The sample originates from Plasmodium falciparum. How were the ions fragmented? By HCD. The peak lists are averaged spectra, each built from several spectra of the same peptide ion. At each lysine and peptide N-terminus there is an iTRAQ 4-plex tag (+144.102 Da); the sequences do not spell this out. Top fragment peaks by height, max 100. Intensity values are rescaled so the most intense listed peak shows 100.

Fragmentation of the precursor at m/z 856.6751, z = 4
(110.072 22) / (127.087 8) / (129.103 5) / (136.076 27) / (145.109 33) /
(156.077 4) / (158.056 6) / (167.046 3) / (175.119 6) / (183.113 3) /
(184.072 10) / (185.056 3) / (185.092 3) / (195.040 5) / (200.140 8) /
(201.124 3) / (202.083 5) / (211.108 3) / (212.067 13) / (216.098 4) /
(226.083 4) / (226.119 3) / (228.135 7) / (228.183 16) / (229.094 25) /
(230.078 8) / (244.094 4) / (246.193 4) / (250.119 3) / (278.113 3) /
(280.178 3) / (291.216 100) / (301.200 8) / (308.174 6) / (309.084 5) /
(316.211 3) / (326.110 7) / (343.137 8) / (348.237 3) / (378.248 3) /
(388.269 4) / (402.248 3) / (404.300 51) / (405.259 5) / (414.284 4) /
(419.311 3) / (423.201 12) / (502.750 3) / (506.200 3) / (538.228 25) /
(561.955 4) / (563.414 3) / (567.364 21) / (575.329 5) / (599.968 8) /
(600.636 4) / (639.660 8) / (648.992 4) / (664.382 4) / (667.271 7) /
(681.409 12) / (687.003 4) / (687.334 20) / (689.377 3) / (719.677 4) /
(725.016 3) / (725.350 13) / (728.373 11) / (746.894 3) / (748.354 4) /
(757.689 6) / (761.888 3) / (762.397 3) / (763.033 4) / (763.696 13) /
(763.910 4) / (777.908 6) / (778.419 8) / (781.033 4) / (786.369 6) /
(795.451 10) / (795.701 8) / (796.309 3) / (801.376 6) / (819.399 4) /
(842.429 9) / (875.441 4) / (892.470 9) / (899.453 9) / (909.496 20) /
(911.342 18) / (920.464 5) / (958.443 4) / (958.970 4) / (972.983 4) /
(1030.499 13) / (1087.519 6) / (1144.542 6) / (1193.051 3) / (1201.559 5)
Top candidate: YDDEEDKKVENFDNNNINNNYLK [very strong]
Mods: only the fixed ones
Molecular formula: C137[13C]12H227N37[15N]4O51
Calculated mass: 3422.6714 Da
Peak identities: imm Y (136.076), tag ion (145.109), internal NI-CO (200.140), internal DN-CO (202.083), internal EN-CO (216.098), internal EN-H2O (226.083), internal NI (228.135), internal NN (229.094), internal DN (230.078), internal EN (244.094), internal NY-CO (250.119), internal NY (278.113), a1 (280.178), y1 (291.216), b1 (308.174), internal NNN (343.137), y2 (404.300), b2 (423.201), internal NNNY (506.200), b3 (538.228), b10^3 (561.955), y3 (567.364), b11^3 (599.968), b12^3 (648.992), y4-NH3 (664.382), b4 (667.271), y4 (681.409), b13^3 (687.334), b14^3 (725.350), b8^2 (728.373), b9^2 (777.908), y5-NH3 (778.419), y5 (795.451), b5 (796.309), b16^3 (801.376), b10^2 (842.429), y6-NH3 (892.470), b11^2 (899.453), y6 (909.496), b6 (911.342), b12^2 (972.983), b13^2 (1030.499), b14^2 (1087.519), b15^2 (1144.542), b16-NH3^2 (1193.051), b16^2 (1201.559)